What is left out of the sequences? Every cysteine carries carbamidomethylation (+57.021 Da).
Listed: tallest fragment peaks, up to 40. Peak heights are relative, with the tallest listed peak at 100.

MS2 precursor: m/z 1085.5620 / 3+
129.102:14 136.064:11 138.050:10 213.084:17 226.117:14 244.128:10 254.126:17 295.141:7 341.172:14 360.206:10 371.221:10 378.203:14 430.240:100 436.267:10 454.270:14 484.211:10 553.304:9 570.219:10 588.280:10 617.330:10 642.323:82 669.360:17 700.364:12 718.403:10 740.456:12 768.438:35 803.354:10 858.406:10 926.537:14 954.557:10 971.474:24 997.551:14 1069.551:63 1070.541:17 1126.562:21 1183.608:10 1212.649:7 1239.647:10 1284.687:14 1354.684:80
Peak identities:
y4	430.24
y6	642.32
y8	858.41
y9	971.47
y10	1070.54
y12	1284.69
b6	669.36
b7	768.44
b9	1069.55
b10	1126.56
b11	1239.65
b12	1354.68
b2-NH3	254.13
int DK	244.13
int LYT	378.20
int PDKLY	617.33
Hits:
* NRPTSIVWDGLDPDKLYTLVLTDPDAPSR (90%)
Modifications: none
Elemental formula: C145H228N38O47
Calculated mass: 3253.6619 Da
Error: +0.7 ppm
Share of listed intensity explained: 66%
Bond coverage: 12 of 28
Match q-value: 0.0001
Source protein: Phosphatidylethanolamine-binding protein 1 (PEBP1, Q8MK67)
Taxon: Oryctolagus cuniculus
Stretches of unproven order: N1-I6, W8-D9, P13-Y17, T18-L19, T22-D23, P24-D25, A26-R29

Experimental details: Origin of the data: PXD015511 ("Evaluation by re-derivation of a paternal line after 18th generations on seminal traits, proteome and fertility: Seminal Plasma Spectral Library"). The biological material was derived from Oryctolagus cuniculus. Sample conditions: strain: paternal line R; material: seminal plasma; extract: 1D SDS-PAGE gel slices, in-gel trypsin digest. Protease used: trypsin. Tandem mass spectra were obtained on TripleTOF 5600.